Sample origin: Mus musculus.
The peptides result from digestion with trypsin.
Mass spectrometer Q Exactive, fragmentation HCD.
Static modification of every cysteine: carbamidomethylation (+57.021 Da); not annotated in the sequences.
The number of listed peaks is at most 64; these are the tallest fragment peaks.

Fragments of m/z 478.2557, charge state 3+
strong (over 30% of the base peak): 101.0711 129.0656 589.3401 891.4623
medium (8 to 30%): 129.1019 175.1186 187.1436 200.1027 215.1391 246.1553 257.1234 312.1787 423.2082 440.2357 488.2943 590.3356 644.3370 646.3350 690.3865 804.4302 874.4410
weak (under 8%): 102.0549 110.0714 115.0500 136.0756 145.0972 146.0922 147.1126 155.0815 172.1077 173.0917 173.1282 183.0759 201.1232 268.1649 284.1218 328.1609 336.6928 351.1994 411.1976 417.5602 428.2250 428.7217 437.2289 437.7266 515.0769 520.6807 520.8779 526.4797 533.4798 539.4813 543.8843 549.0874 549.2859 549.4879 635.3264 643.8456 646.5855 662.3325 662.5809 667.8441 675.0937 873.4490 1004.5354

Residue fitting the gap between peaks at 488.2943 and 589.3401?
Gap of 101.0458 observed, consistent with residue mass 101.0477 for threonine (T).

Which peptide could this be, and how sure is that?
GAQATLSNTTK(gg)AR [99%]

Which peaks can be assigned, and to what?
101.0711 → a(2)
891.4623 → y(7)
129.0656 → b(2)
589.3401 → y(4)
187.1436 → int(TL-CO)
488.2943 → y(3)
175.1186 → y(1)
690.3865 → y(5)
804.4302 → y(6)
257.1234 → b(3)
246.1553 → y(2)
874.4410 → y(7)-NH3
215.1391 → int(TL)
200.1027 → int(AQ)
644.3370 → y(11)-NH3++
873.4490 → y(7)-H2O
173.1282 → int(LS-CO)
643.8456 → y(11)-H2O++
437.7266 → y(7)-H2O++ iso1
173.0917 → int(AT)
172.1077 → int(AQ-CO)
155.0815 → int(AT-H2O)
328.1609 → b(4)
437.2289 → y(7)-H2O++
201.1232 → int(LS)
145.0972 → int(AT-CO)
336.6928 → y(5)-H2O++
411.1976 → b(5)-H2O

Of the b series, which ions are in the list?
b2, b3 and b4.

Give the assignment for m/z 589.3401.
The ion y(4) gives the peak at m/z 589.3401; it corresponds to the last 4 residues (TKAR), charge 1+.

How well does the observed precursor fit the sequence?
The m/z calculates to 478.2549, so the error is +1.6 ppm.

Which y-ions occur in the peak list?
y1, y2, y3, y4, y5, y6 and y7.